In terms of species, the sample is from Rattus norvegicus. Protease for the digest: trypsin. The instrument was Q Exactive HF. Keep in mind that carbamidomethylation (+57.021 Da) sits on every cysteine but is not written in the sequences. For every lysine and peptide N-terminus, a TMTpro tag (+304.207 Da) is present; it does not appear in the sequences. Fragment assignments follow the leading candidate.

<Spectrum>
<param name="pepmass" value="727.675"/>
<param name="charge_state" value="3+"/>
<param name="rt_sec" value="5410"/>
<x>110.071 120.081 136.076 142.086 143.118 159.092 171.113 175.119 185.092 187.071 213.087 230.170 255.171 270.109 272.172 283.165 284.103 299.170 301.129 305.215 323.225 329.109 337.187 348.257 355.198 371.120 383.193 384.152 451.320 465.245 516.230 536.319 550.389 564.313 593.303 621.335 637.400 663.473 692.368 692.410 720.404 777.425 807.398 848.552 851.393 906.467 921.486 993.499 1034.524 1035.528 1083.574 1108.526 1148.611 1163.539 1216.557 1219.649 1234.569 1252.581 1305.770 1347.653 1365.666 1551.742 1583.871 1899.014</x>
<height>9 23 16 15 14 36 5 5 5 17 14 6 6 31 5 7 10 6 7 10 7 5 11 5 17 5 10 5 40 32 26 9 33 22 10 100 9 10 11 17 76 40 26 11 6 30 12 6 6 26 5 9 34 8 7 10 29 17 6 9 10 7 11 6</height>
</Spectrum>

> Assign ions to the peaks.
y5 at 516.230; b1 +C at 465.245; b2 +V at 564.313; b3 +G at 621.335; b4 +V at 720.404; b5 +G at 777.425; b6 +E at 906.467; b7 +S at 993.499; b8 +D at 1108.526; b10 +GS at 1252.581; b11 +I at 1365.666; b12 +W at 1551.742; b10-18 at 1234.569; b11-18 at 1347.653; a2 at 536.319; a4 at 692.410; internal GI-28 at 143.118; internal GI at 171.113; internal PD-28 at 185.092; internal GE at 187.071; internal PD at 213.087; internal PDG at 270.109; internal WN at 301.129; internal PDGI at 383.193; internal NPDG at 384.152; imm(W) at 159.092; whole tag at 305.215

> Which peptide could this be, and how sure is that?
CVGVGESDGSIWNPDGID
Conf.: almost certain, 99%